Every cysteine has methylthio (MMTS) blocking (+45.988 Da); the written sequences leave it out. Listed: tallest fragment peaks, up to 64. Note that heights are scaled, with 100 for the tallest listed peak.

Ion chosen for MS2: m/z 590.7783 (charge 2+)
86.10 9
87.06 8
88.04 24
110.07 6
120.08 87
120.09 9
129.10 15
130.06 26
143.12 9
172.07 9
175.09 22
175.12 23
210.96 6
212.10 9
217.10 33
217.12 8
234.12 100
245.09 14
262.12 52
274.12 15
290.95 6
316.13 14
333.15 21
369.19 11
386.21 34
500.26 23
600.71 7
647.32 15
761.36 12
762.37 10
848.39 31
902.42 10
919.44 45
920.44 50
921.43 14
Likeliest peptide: NFASNFNPNR
Probability: 99%
Elemental formula: C51H73N17O16
Mass error: -0.1 ppm
Cleavages seen: 7 of 9
Observed mass: 1179.542 Da
Stretches of unproven order: N1-F2, P8-N9
Annotation: 234.12 a2 | 120.08 imm. F | 262.12 b2 | 920.44 y8 isotope | 919.44 y8 | 386.21 y3 | 848.39 y7 | 500.26 y4 | 175.12 y1 | 333.15 b3 | 647.32 y5 | 245.09 b2-NH3 | 316.13 b3-NH3 | 761.36 y6 | 369.19 y3-NH3 | 902.42 y8-NH3 | 212.10 internal NP | 87.06 a1

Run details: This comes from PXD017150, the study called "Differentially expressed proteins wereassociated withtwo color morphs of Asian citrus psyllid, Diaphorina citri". This sample is of Diaphorina citri origin. Protease: trypsin. Acquisition instrument: Q Exactive.